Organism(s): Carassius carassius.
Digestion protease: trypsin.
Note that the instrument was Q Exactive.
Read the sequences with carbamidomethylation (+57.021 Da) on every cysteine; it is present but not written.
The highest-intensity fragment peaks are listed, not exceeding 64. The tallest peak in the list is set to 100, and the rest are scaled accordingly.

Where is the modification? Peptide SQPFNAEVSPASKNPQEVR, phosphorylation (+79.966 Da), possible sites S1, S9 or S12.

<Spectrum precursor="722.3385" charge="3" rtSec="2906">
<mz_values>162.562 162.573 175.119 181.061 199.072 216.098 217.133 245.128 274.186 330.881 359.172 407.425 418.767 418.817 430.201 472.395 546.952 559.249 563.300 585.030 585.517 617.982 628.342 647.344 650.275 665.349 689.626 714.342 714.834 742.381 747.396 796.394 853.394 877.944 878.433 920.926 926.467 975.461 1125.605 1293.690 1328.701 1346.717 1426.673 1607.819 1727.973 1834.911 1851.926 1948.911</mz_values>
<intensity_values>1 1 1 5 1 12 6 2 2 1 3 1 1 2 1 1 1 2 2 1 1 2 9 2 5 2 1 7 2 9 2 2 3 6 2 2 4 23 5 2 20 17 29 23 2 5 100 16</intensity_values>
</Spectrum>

The modification is located at S9, i.e. SQPFNAEVS(+79.97)PASKNPQEVR. Supporting ion data: y10++ at 563.300 and y10 at 1125.605. Fit: S9, not S12. The assignment to S9 agrees with b2 at 216.098, y15++ at 853.394 and y17++ at 975.461, while the assignment to S1 does not.

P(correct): 99%
Annotation: 175.119 y1 +R; 274.186 y2 +V; 628.342 y5 +PQE; 742.381 y6 +N; 1125.605 y10; 563.300 y10++; 853.394 y15++; 975.461 y17++ +PF; 216.098 b2 +SQ; 1293.690 y12-H3PO4; 647.344 y12-H3PO4++; 747.396 y14-H3PO4++; 1607.819 y15-H3PO4; 877.944 y16-H3PO4++; 1851.926 y17-H3PO4; 926.467 y17-H3PO4++; 199.072 b2-NH3; 217.133 int. PF-CO; 245.128 int. PF; 359.172 int. PFN; 559.249 int. PFNAE